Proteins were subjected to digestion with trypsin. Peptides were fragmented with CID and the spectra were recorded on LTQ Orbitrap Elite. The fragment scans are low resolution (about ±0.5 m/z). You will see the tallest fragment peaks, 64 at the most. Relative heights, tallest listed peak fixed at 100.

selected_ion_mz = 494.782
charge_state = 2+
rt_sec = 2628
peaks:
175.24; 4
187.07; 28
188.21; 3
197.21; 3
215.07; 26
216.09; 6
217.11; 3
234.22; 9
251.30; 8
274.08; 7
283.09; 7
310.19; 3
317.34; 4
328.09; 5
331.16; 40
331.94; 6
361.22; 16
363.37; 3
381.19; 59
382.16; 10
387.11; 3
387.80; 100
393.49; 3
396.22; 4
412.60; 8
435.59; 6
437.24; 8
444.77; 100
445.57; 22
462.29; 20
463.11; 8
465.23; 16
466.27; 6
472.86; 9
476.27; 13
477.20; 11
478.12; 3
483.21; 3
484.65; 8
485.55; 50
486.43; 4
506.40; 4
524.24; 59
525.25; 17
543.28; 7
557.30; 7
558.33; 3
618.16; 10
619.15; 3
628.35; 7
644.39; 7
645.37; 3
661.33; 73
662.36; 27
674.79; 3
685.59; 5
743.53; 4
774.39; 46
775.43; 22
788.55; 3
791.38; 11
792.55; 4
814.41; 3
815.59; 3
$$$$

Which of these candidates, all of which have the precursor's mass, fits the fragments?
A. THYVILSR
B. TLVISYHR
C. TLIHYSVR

C
Matched b and y ions: 3 for A, 5 for B and 13 for C.

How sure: confident
Fragment matches: {"387.80": "y6^2", "661.33": "y5", "524.24": "y4", "485.55": "parent-H2O^2", "774.39": "y6", "331.16": "y5^2", "187.07": "a2", "662.36": "y5 M+1", "215.07": "b2", "775.43": "y6 M+1", "525.25": "y4 M+1", "465.23": "b4", "361.22": "y3", "437.24": "a4", "628.35": "b5", "274.08": "y2", "466.27": "b4 M+1", "328.09": "b3", "814.41": "b7", "310.19": "b3-H2O"}